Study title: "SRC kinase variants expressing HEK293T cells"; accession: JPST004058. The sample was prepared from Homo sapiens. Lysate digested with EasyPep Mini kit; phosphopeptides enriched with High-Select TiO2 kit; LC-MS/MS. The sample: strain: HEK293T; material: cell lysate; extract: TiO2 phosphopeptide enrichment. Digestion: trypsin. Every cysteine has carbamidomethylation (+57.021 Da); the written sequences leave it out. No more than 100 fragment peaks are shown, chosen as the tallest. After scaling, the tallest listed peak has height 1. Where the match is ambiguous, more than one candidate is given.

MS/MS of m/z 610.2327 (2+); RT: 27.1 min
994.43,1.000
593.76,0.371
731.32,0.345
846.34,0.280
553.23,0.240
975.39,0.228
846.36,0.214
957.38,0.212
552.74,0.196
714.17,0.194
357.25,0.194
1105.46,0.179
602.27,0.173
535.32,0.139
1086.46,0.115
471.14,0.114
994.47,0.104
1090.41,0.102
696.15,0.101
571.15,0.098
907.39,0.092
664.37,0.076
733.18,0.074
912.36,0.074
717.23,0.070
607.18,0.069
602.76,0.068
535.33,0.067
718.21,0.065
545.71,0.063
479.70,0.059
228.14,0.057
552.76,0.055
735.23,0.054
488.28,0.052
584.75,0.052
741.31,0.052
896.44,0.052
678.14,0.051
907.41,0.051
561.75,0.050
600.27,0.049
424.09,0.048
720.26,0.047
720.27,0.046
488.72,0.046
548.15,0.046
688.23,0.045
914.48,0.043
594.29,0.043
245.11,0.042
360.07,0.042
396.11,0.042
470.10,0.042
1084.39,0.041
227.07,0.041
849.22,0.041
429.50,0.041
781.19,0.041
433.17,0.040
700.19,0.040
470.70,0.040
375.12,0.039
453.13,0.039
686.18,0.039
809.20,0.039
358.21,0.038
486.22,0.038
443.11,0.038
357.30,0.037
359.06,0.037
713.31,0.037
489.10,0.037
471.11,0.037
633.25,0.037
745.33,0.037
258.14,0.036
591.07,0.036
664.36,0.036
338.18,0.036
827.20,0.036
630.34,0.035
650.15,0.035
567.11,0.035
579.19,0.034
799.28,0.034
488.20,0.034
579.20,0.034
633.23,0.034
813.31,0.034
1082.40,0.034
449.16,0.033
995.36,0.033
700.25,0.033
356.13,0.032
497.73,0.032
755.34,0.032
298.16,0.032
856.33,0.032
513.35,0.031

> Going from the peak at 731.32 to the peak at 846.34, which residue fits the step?
With a residue mass of 115.03, aspartate (D) matches the gap of 115.02.

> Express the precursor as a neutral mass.
That works out to 1218.451 Da: (m/z − 1.00728) × 2.

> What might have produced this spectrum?
EDEDY(+79.97)MPIK [high, 99%]

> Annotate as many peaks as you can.
357.25  y3 +PIK
731.32  y5 +Y(+79.97)M
846.34  y6 +D
975.39  y7 +E
488.20  y7²⁺
1090.41  y8 +D
545.71  y8²⁺
957.38  y7-H2O
471.14  b4-H2O
714.17  b5-H2O

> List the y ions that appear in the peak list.
y3, y5, y6, y7 and y8.

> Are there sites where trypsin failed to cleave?
No.

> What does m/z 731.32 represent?
That's y5 at m/z 731.32, in other words the last 5 residues (YMPIK), charge 1+.

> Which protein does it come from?
Peptidyl-prolyl cis-trans isomerase-like 4 (PPIL4, Q8WUA2), residues 397 to 405.